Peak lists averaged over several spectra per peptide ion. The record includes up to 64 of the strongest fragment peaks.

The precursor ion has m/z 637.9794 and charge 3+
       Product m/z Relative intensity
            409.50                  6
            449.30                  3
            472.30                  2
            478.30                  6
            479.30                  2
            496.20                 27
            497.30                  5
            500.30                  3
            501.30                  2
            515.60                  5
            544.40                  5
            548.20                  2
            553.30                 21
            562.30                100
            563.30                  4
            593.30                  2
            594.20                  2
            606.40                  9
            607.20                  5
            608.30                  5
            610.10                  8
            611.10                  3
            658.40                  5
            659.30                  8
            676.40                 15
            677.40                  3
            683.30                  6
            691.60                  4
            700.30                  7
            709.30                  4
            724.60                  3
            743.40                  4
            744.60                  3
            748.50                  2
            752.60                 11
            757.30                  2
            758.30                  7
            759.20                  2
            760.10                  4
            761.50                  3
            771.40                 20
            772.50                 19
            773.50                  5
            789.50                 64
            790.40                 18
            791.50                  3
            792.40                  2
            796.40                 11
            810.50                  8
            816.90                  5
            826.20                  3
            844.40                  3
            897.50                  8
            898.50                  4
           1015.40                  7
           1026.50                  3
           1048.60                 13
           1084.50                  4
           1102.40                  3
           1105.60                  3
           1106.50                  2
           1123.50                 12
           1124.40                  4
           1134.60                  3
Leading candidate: QPSSLYIPESWQSFSR
Assignment confidence: confident
Lower-ranked matches: none in contention
Modified residues: none
Formula: C87H126N22O27
Cleavages seen: 7 of 15
Source protein: Isochorismate synthase EntC (entC, P0AEJ2)
Location: 84-99
Order taken from the database: Q1-Y6, W11-Q12, F14-R16
Assigned peaks:
y4 496.20
y6 810.50
y7 897.50
y8 1026.50
y9 1123.50
y9++ 562.30
b6 676.40
b7 789.50
b13++ 752.60
y4-H2O 478.30
y5-H2O 606.40
y9-H2O++ 553.30
y10-H2O++ 610.10
b6-H2O 658.40
b7-H2O 771.40
y4 13C 497.30
b6 13C 677.40
b7 13C 790.40
y7 13C 898.50
y9 13C 1124.40

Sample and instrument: The sample material stems from Escherichia coli. The data were collected using CID fragmentation. MS2 resolution: low (0.5 m/z tolerance).